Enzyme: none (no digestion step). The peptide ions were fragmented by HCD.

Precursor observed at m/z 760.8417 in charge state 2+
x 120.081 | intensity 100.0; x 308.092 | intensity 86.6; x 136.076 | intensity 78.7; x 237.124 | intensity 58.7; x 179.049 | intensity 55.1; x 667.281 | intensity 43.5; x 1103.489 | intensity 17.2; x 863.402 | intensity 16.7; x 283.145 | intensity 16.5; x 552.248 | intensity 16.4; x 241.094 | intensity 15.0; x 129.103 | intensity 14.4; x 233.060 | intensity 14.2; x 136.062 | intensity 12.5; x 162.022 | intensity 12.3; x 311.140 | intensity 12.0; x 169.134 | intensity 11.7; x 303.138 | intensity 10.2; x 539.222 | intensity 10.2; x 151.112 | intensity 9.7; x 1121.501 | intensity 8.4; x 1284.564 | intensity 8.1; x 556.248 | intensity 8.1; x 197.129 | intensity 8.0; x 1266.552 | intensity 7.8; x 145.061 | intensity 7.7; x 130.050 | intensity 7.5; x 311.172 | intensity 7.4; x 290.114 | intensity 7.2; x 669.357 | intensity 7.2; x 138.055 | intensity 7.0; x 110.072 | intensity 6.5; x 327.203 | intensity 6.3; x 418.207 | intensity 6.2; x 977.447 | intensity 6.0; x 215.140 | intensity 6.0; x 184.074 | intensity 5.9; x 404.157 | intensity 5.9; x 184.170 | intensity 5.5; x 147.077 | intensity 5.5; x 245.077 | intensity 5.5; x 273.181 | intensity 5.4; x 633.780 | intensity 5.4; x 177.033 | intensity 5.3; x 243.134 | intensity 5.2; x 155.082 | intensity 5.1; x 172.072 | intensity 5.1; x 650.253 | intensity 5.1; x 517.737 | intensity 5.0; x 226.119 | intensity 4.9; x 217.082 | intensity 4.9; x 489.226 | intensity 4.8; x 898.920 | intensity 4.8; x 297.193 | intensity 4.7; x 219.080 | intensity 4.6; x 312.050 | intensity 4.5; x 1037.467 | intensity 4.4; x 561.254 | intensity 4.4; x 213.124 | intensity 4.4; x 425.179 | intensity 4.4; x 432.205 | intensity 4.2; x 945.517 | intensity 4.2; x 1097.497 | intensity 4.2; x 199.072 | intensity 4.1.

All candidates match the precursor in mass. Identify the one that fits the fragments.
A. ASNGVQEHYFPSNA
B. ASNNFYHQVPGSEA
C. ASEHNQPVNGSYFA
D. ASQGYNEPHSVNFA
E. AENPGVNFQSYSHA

C. Totals of matched b and y ions: 0 for A, 0 for B, 12 for C, 2 for D and 0 for E.

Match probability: 0.99
Fragment matches:
m/z 110.072: imm. H
m/z 120.081: imm. F
m/z 136.076: imm. Y
m/z 145.061: internal GS
m/z 169.134: internal PV-CO
m/z 172.072: internal NG
m/z 197.129: internal PV
m/z 199.072: internal SE-H2O
m/z 217.082: internal SE
m/z 226.119: internal QP
m/z 237.124: y2
m/z 283.145: internal YF-CO
m/z 311.140: internal YF
m/z 311.172: internal PVN
m/z 425.179: b4
m/z 432.205: b8^2
m/z 489.226: b9^2
m/z 517.737: b10^2
m/z 539.222: b5
m/z 552.248: b11-H2O^2
m/z 561.254: b11^2
m/z 633.780: b12-H2O^2
m/z 650.253: b6-NH3
m/z 667.281: b6
m/z 863.402: b8
m/z 977.447: b9
m/z 1103.489: b11-H2O
m/z 1121.501: b11
m/z 1266.552: b12-H2O
m/z 1284.564: b12